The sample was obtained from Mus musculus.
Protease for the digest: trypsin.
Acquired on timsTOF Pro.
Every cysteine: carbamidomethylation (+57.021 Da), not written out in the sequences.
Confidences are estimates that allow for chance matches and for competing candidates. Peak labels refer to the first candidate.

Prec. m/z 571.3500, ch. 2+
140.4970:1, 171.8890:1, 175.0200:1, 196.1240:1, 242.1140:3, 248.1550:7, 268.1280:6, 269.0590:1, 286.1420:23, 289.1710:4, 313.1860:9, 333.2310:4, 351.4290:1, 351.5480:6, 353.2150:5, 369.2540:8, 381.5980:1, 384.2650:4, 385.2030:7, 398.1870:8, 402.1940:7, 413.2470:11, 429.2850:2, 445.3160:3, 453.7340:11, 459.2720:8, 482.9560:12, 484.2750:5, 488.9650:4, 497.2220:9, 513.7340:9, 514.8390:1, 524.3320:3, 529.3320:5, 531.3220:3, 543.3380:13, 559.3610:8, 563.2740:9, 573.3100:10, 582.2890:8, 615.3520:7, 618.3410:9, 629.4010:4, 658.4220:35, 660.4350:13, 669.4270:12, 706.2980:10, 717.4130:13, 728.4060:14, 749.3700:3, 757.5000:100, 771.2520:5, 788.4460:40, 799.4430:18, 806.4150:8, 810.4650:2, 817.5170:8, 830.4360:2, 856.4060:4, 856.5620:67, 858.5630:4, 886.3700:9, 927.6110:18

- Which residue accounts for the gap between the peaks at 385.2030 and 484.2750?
  gap=99.0720; residue=valine (V); residue mass=99.0684

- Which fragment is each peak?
  y4 = 445.3160, y5 = 559.3610, y6 = 658.4220, y7 = 757.5000, y8 = 856.5620, y9 = 927.6110, b3 = 286.1420, b4 = 385.2030, b5 = 484.2750, b8 = 810.4650, b3-H2O = 268.1280, int VVN = 313.1860, int AVVV = 369.2540

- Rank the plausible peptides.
  (ac)-ATAVVVNIGKK
Confidence: 0.99
Runners-up: none

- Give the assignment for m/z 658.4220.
  You are looking at y6 at m/z 658.4220, which corresponds to the last 6 residues (VNIGKK), charge 1+.